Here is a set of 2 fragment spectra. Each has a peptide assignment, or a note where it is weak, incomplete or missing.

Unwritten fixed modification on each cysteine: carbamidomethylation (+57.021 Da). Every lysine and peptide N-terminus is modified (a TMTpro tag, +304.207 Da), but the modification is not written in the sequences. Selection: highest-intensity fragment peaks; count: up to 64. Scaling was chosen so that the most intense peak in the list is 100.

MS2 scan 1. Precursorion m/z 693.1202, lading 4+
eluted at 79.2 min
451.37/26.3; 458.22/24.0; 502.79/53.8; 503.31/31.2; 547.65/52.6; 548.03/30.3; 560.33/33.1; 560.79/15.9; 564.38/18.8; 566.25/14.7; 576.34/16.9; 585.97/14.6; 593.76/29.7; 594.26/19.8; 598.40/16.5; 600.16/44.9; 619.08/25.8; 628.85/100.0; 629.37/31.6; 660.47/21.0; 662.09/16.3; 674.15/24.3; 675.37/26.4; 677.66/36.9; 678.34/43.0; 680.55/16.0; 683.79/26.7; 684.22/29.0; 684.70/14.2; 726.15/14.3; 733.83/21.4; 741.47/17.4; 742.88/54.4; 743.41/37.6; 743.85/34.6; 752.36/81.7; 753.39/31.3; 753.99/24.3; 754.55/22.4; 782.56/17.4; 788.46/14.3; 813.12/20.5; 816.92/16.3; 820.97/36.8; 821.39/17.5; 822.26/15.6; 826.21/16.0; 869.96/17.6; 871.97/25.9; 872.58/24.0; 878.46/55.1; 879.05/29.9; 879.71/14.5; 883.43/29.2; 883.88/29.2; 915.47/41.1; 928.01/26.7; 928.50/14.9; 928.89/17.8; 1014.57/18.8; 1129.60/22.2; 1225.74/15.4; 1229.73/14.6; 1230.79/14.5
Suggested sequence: FNWYVDGVEVHN(+0.98)AQTKPR - 90%; else FNWYVDGVEVHNAQ(+0.98)TKPR - 5%
Localization is not certain.
Monoisotopic mass: 2768.4531 Da | Error: -0.5 ppm | Explained intensity: 41%
Assigned peaks for the first candidate: 502.79 is y6^2+ | 560.33 is y7^2+ | 628.85 is y8^2+ | 678.34 is y9^2+ | 742.88 is y10^2+ | 820.97 is y12^2+ | 547.65 is y12^3+ | 878.46 is y13^2+ | 928.01 is y14^2+ | 566.25 is b2 | 752.36 is b3 | 915.47 is b4 | 1014.57 is b5 | 1129.60 is b6 | 826.21 is b11^2+ | 883.43 is b12^2+ | 788.46 is y4-17 | 753.39 is b3 iso1

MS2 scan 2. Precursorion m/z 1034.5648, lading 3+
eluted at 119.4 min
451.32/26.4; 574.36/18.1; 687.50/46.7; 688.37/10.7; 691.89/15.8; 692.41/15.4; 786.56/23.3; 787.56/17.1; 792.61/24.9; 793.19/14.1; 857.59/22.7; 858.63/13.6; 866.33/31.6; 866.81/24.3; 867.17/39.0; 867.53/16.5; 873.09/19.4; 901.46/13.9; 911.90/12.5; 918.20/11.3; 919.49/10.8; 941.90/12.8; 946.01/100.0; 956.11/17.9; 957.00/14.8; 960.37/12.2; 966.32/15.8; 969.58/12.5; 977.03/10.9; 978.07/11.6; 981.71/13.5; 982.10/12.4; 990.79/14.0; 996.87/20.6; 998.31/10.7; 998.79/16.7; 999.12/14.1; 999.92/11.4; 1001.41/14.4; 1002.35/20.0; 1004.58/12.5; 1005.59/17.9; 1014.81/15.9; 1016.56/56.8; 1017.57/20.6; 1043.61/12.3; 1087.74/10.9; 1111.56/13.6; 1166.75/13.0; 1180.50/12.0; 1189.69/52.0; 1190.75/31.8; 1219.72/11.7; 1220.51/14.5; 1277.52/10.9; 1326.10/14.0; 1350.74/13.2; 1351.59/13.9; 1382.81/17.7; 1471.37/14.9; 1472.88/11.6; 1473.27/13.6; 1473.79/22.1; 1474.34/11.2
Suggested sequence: GLVLVAFSQYLQQCPFEEHVK as its M+1 isotope - 65%; else GLVLVAFSQYLQ(+0.98)QCPFEEHVK - 10%; else GLVLVAFSQYLQQ(+0.98)CPFEEHVK - 10%
Assigned peaks for the first candidate: 451.32 is y1 | 1189.69 is y7 | 574.36 is b3 | 786.56 is b5 | 857.59 is b6 | 1004.58 is b7 | 1219.72 is b9 | 1382.81 is b10 | 691.89 is b10^2+ | 687.50 is y3 or b4 | 858.63 is b6 iso1 | 1190.75 is y7 iso1

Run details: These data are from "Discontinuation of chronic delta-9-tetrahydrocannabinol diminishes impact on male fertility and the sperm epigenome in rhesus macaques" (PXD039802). The sample originates from Macaca mulatta. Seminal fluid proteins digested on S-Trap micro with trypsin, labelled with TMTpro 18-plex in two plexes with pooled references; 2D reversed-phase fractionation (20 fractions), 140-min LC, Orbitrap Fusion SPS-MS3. The digesting enzyme was trypsin. These spectra were measured on Orbitrap Fusion. Expect fragment mass errors of up to 0.5 m/z.